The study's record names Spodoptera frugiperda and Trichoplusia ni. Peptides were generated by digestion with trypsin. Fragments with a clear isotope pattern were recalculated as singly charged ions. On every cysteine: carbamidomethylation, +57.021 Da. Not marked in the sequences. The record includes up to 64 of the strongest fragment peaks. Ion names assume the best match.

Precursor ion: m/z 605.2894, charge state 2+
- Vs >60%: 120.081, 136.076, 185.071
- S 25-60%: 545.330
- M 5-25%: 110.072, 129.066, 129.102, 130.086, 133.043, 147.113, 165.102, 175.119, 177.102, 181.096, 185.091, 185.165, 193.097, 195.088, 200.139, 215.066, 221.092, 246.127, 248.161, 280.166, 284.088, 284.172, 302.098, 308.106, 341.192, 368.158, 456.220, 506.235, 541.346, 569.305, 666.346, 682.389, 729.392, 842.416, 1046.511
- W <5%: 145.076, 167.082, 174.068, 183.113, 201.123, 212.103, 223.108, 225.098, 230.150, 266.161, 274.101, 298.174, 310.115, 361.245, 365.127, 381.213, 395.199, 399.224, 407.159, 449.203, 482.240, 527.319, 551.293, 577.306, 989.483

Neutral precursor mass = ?
1208.564 Da [(m/z − 1.00728) × 2].

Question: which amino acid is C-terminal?
K, lysine.

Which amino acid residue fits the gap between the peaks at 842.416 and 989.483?
gap=147.067; residue=phenylalanine (F); residue mass=147.068

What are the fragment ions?
110.072	Imm-H
120.081	Imm-F
129.102	y1-H2O
130.086	y1-NH3
133.043	Imm-C(cam)
136.076	Imm-Y
147.113	y1
193.097	a2
195.088	internal-GH
221.092	b2
266.161	y2-H2O
284.172	y2
308.106	internal-FC
310.115	internal-DGH
341.192	y3
365.127	internal-GFC
368.158	b3
399.224	internal-IIDG
456.220	y4
551.293	y5-H2O
569.305	y5
682.389	y6
842.416	y7
989.483	y8
1046.511	y9

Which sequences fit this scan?
YGFCIIDGHK
Estimated confidence: confident, 99%

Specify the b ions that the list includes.
b2 and b3.

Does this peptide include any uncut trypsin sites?
No.

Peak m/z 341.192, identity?
At m/z 341.192 the ion is y3, which denotes the last 3 residues (GHK), charge 1+.

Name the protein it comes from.
DNA topoisomerase I (LOC118273729, A0A2H1WTL6, Spodoptera frugiperda), residues 504 to 513.